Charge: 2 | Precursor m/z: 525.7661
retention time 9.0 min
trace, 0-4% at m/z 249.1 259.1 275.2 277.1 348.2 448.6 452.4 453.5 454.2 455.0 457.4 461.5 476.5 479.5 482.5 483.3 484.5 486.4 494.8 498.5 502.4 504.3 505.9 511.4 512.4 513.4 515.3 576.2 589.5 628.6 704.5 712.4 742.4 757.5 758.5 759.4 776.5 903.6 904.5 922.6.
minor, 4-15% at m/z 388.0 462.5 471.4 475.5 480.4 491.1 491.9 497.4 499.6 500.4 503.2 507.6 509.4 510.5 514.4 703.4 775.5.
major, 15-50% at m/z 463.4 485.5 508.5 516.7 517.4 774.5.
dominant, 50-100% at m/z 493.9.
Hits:
1) M[Oxidation]EANNSIKK 99%
Modified residues: oxidation on M1; Chemical formula: C42H75N13O16S; Theoretical neutral mass: 1049.5175 Da; Matched intensity: 18%; Cleavages seen: 7 of 8; Measured neutral mass: 1049.518 Da; Order not fixed by the main ion series: S6-I7
Fragment ions:
y2	275.2
y5	589.5
y6	703.4
y7	774.5
y8	903.6
b2	277.1
b3	348.2
b5	576.2
b8	904.5
b2-H2O	259.1
prec-H2O++	516.7
y6 13C	704.5
y7 13C	775.5

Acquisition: Sample: Clostridioides difficile 050-P50-2011. Conditions of this sample: material: cells (cytoplasmic proteome); genotype: wild type; treatment: low iron; dose: 0.2 µM iron; time: exponential growth phase; medium: Clostridium difficile minimal medium (CDMM). Enzyme: trypsin. The fragmentation method was CID, and the measurements were made on LTQ Orbitrap Elite. The fragment scans are low resolution (about ±0.5 m/z).